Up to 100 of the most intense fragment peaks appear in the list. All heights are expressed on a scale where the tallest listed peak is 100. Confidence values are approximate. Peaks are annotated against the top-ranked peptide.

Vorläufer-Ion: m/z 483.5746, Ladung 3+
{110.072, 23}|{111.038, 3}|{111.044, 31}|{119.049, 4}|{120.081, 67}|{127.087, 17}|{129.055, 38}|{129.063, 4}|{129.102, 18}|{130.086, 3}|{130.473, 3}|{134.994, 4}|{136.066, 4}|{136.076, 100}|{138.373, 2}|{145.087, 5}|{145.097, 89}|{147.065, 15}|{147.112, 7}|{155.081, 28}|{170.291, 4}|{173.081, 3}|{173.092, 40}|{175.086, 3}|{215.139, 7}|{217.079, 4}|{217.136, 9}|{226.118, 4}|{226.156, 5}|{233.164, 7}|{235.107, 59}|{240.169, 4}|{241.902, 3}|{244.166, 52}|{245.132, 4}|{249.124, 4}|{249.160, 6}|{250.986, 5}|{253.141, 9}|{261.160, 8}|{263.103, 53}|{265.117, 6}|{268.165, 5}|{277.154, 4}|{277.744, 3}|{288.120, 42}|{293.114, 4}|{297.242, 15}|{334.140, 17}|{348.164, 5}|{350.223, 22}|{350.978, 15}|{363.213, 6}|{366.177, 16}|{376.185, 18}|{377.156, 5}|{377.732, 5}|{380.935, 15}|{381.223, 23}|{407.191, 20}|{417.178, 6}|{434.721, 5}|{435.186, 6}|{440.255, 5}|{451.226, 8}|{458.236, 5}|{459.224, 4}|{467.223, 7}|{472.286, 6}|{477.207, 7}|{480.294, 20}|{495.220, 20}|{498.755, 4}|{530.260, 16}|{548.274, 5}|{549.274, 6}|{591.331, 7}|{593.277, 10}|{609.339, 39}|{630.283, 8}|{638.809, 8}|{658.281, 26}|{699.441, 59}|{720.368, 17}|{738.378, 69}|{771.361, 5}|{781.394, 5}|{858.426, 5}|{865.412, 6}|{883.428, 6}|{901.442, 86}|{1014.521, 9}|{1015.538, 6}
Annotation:
| m/z | ion |
|---|---|
| 147.112 | y1 +K |
| 244.166 | y2 +P |
| 381.223 | y3 +H |
| 480.294 | y4 +V |
| 609.339 | y5 +E |
| 738.378 | y6 +E |
| 901.442 | y7 +Y |
| 451.226 | y7^2 |
| 1014.521 | y8 +L |
| 638.809 | y10^2 +DF |
| 173.092 | b2 +TA |
| 288.120 | b3 +D |
| 435.186 | b4 +F |
| 548.274 | b5 +L |
| 129.102 | y1-18 |
| 130.086 | y1-17 |
| 226.156 | y2-18 |
| 363.213 | y3-18 |
| 591.331 | y5-18 |
| 720.368 | y6-18 |
| 883.428 | y7-18 |
| 498.755 | y8-18^2 |
| 155.081 | b2-18 |
| 417.178 | b4-18 |
| 530.260 | b5-18 |
| 145.097 | a2 |
| 407.191 | a4 |
| 233.164 | int(FL-28) |
| 235.107 | int(DF-28) |
| 249.160 | int(LY-28) |
| 261.160 | int(FL) |
| 263.103 | int(DF) |
| 265.117 | int(YE-28) |
| 277.154 | int(LY) |
| 293.114 | int(YE) |
| 334.140 | int(ADF) |
| 348.164 | int(EVH-18) |
| 366.177 | int(EVH) |
| 376.185 | int(DFL) |
| 495.220 | int(EEVH) |
| 110.072 | imm(H) |
| 120.081 | imm(F) |
| 136.076 | imm(Y) |
Rank 1: TADFLYEEVHPK
Chance of being right: 0.99
Close rivals: nothing close
PTMs: none
Chemical formula: C67H97N15O21
Calculated mass: 1447.6983 Da
Precursor mass error: +2.5 ppm
Share of listed intensity explained: 70%
Neutral mass: 1447.702 Da

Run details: The sample was prepared from Homo sapiens. Fragmentation used: HCD.